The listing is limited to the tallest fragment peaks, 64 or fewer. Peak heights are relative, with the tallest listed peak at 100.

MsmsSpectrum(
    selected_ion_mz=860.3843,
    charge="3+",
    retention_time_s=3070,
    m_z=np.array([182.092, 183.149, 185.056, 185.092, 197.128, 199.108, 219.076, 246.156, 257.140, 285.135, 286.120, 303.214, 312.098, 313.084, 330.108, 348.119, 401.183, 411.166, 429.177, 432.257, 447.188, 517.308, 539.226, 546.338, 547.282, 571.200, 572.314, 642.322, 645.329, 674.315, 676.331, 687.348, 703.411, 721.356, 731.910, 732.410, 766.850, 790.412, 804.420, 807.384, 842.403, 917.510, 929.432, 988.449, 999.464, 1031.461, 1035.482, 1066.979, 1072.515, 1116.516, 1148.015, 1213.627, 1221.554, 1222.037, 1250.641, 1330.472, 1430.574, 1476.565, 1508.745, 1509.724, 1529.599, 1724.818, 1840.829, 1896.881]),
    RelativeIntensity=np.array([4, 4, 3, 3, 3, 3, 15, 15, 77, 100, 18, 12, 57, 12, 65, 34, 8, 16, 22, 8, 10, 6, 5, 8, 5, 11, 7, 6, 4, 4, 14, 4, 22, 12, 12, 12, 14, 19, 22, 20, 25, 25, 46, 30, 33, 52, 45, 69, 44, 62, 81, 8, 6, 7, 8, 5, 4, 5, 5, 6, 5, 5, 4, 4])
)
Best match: HFPGEDGDTDEEFWIKEDEKR
Estimated confidence: 0.99
Lower-ranked matches: none found
Modifications: none; Formula: C113H159N29O41; Matched intensity: 30%; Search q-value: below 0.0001; Protein's organism: Mus musculus; Neutral mass: 2578.131 Da
Peaks accounted for:
* 285.135 = b2
* 1148.015 = y19²⁺
* 257.140 = a2
* 917.510 = y7
* 804.420 = y6
* 676.331 = y5
* 303.214 = y2
* 571.200 = int(PGEDGD)
* 1250.641 = y9
* 432.257 = y3
* 1221.554 = y20²⁺
* 1508.745 = y11
* 1476.565 = b13
* 1724.818 = y13
* 547.282 = y4
* 1896.881 = y15

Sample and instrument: Sample: Mus musculus. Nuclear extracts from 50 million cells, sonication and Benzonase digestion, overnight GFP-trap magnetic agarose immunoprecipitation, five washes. Recorded for this sample: material: nuclear extract; extract: GFP-trap immunoprecipitate. The protease here was trypsin. Measured on Q Exactive HF-X (HCD).